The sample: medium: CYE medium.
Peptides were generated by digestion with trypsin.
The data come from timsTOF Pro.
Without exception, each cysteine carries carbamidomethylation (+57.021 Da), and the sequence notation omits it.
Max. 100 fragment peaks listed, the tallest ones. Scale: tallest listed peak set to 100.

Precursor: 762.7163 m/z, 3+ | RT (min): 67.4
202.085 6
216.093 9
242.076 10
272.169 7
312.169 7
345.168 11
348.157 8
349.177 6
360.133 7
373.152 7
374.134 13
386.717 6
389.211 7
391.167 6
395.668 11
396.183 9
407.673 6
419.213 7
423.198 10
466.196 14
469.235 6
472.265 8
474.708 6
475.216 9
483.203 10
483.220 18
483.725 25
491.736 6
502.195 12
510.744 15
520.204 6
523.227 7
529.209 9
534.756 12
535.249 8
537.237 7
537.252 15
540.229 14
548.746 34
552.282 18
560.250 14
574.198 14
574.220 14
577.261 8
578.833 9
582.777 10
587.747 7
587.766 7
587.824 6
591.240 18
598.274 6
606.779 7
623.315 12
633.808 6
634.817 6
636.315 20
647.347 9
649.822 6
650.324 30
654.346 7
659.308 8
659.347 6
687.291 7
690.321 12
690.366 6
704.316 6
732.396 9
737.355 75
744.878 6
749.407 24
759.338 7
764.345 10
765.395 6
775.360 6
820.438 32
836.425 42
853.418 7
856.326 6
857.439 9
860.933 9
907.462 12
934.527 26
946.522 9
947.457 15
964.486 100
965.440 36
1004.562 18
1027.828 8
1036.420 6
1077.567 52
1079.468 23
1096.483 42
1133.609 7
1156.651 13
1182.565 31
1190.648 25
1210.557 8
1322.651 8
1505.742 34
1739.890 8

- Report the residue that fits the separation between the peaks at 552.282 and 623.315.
  The separation is 71.033, consistent with alanine (A) at residue mass 71.037.

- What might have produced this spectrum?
  GHLDNISNNMLIGAVNAYNQK (99%)

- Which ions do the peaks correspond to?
  360.133: int. NNM
389.211: y(3)
423.198: b(4)
474.708: b(9)-NH3 2+
483.220: b(9) 2+
535.249: y(4)-NH3
537.237: b(5)
540.229: b(10)-NH3 2+
548.746: b(10) 2+
552.282: y(4)
623.315: y(5)
650.324: b(6)
737.355: b(7)
836.425: y(7)
907.462: y(8)
947.457: y(9)-NH3
964.486: y(9)
965.440: b(9)
1077.567: y(10)
1079.468: b(10)-NH3
1096.483: b(10)
1190.648: y(11)
1322.651: b(12)
Apparently also in the isolation window: QDFEALAIVSTDSK (2+, m/z 762.38): b(4) 520.204, y(5) 537.252, b(5) 591.240, y(6) 636.315, y(7) 749.407, b(7) 775.360, y(8) 820.438, y(10) 1004.562, y(11) 1133.609